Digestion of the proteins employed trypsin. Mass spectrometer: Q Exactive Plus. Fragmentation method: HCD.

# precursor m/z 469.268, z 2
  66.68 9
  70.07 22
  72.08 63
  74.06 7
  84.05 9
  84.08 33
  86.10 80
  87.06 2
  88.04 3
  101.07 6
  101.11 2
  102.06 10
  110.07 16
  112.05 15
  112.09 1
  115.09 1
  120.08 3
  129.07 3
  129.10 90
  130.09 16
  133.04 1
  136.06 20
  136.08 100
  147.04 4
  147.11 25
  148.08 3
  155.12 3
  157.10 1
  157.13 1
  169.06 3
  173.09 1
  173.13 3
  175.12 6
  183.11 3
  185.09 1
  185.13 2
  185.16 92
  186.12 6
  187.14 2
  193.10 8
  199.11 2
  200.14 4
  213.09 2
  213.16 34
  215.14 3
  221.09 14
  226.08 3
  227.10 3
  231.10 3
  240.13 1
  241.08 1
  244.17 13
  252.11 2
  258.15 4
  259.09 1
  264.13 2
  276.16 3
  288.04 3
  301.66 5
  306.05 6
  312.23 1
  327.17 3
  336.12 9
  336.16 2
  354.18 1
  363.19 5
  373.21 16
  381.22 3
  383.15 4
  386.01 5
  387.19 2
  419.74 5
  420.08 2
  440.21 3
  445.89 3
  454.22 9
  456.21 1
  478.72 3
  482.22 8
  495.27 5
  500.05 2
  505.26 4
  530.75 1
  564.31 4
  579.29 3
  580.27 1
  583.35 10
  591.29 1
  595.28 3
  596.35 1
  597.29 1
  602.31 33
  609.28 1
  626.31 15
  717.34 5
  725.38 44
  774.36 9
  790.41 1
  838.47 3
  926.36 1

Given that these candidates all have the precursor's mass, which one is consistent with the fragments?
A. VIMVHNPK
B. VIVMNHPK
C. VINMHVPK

Candidate B, VIVMNHPK. b and y ions matched to peaks: 8 for A, 10 for B and 7 for C.

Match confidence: 99%
Annotation: y(1) +K 147.11; y(2) +P 244.17; y(3) +H 381.22; y(4) +N 495.27; y(5) +M 626.31; y(6) +V 725.38; y(6)++ 363.19; y(7) +I 838.47; b(2) +VI 213.16; b(3) +V 312.23; y(1)-H2O 129.10; y(1)-NH3 130.09; y(5)-NH3 609.28; a(2) 185.16; int NH 252.11; int MNH 383.15; int VMNH 482.22; imm P 70.07; imm V 72.08; imm K-NH3 84.08; imm L/I 86.10; imm N 87.06; imm K 101.11; imm H 110.07